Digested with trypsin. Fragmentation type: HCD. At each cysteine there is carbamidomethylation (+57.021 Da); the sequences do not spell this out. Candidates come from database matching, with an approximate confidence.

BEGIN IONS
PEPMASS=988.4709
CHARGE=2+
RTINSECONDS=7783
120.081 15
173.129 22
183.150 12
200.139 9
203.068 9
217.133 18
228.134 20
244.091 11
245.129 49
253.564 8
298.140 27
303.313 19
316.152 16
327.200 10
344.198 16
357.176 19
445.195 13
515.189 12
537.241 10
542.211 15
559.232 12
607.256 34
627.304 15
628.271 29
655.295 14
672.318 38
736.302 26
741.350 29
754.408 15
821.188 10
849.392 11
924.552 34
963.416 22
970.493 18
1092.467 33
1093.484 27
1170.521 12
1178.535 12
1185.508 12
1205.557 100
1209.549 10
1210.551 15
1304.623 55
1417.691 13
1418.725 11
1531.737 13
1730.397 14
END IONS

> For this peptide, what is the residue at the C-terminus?
Lysine, K.

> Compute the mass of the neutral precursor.
The m/z less the proton mass (1.00728), all multiplied by 2, is 1974.927 Da.

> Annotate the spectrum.
1205.557 -> y10, 1304.623 -> y11, 672.318 -> b6, 607.256 -> y5, 1092.467 -> y9, 298.140 -> b3-H2O, 736.302 -> y6, 963.416 -> y8, 228.134 -> internal-NL, 357.176 -> internal-LEN, 316.152 -> b3, 542.211 -> b5-NH3, 655.295 -> b6-NH3, 1417.691 -> y12, 1531.737 -> y13, 445.195 -> b4, 559.232 -> b5, 244.091 -> internal-EN, 849.392 -> y7, 327.200 -> internal-NLV, 203.068 -> b2, 200.139 -> internal-NL-CO

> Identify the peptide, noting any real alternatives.
#1 DSLENLVLENIESDEEK (0.99)

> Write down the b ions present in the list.
b2, b3, b4, b5 and b6.

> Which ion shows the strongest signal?
Assignment for m/z 1205.557: y10, i.e. the last 10 residues (LENIESDEEK), charge 1+.